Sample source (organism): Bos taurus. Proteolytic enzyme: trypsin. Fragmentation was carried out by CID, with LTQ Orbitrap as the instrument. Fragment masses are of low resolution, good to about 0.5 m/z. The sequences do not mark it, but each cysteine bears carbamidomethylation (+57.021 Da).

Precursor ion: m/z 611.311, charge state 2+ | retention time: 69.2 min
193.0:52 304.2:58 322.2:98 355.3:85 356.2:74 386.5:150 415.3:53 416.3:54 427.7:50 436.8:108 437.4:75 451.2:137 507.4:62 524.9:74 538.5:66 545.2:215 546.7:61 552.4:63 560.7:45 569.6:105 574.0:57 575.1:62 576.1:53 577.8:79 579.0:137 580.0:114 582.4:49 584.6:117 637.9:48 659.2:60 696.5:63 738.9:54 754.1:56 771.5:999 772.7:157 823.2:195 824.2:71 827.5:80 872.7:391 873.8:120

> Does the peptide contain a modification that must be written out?
Yes. Modification(s): acetylation on the N-terminus.

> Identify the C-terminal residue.
R, arginine.

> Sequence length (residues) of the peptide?
Length: 10 residues.

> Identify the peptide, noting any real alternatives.
  (ac)-SGYTPEEKLR, very strong, 99%

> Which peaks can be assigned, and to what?
m/z 416.3: y3
m/z 545.2: y4
m/z 771.5: y6
m/z 386.5: y6++
m/z 872.7: y7
m/z 436.8: y7++
m/z 451.2: b4
m/z 659.2: b6-H2O
m/z 322.2: a3
m/z 873.8: y7 13C

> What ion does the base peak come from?
The signal at m/z 771.5 is annotated y6: the last 6 residues (PEEKLR), charge 1+.